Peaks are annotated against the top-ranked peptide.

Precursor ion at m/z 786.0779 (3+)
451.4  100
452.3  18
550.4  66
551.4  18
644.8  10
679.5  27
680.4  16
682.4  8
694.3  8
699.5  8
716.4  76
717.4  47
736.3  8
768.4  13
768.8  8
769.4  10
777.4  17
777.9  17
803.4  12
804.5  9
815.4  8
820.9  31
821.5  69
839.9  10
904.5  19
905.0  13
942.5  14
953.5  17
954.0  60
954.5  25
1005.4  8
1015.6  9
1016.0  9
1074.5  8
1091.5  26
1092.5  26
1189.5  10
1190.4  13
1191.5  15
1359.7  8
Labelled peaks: 451.4 y1 +K[TMTpro], 550.4 y2 +V, 679.5 y3 +E, 777.4 y11++, 820.9 y12++ +S, 1015.6 y15++ +FEI, 716.4 b6, 803.4 b7 +S, 839.9 b15++, 953.5 b17++ +EV, 699.5 b13-H2O++ or b6-NH3, 452.3 y1 iso1, 551.4 y2 iso1, 680.4 y3 iso1
ID: NVIFEISPTEEVGDFEVK[TMTpro]
Estimated confidence: 90%
PTMs: a TMTpro tag on K18
Chemical formula: C101[13C]7H167N21[15N]2O35
Mass error: -2.2 ppm
Intensity explained: 48%
Bonds covered: 6 of 17
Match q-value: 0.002
Protein's organism: Homo sapiens
Precursor neutral mass: 2355.212 Da

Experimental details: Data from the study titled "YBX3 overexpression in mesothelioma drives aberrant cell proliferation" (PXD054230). Sample source (organism): Homo sapiens. OOPS (AGPC phase partition) interfaces and inputs solubilised in RapiGest, reduced, alkylated, trypsin digested, TMTpro labelled, high-pH reverse-phase fractionated; nano-LC C18 on Orbitrap Eclipse, DDA with TMT MS2/MS3. Proteins were digested with trypsin. Fragmentation was carried out by CID. Fragment m/z values are accurate only to about 0.5.